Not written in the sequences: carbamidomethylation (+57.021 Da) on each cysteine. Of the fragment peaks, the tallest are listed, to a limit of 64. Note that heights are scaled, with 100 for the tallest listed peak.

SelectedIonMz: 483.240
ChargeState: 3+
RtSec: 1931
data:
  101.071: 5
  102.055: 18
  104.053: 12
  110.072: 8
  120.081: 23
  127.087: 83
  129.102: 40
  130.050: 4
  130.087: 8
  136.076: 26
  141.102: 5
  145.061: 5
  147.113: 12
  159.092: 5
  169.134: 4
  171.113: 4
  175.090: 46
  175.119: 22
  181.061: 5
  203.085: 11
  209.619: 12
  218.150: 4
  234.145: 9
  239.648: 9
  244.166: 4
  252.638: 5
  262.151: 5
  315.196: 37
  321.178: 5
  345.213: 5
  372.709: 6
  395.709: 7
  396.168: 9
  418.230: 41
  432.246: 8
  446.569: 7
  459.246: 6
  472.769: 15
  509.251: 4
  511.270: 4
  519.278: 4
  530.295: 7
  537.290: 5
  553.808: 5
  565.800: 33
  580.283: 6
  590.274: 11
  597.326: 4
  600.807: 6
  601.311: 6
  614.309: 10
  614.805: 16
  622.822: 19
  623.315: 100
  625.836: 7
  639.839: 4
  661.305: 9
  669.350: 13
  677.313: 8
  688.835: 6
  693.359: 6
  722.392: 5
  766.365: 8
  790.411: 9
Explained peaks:
- y1 +R, 175.119
- y5++, 315.196
- y6++ +D, 372.709
- y8++ +SL, 472.769
- y9++ +E, 537.290
- y10++ +G, 565.800
- y11++ +N[+0.9840], 623.315
- y12++ +M, 688.835
- b2 +AM, 203.085
- y11-H2O++, 614.309
- y11-NH3++, 614.805
- a2, 175.090
- Q immonium, 101.071
- E immonium, 102.055
- M immonium, 104.053
Likeliest peptide: AMN[+0.9840]GESLDGRQIR
Assignment confidence: 0.90
Competing matches: none
Share of listed intensity explained: 40% | Protein: RNA-binding protein 3 (RBM3, P98179) | Residues: 66-78 | Taxon: Homo sapiens | Neutral mass: 1446.698 Da | Order not shown by the fragments: S6-L7, G9-I12

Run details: Taxonomy: Homo sapiens. The sample: strain: K562; material: nuclear fraction; extract: total protein; method: nanoLC-MS/MS Q Exactive Plus, data-dependent. Protein digestion was performed with trypsin. Ion dissociation was performed by HCD.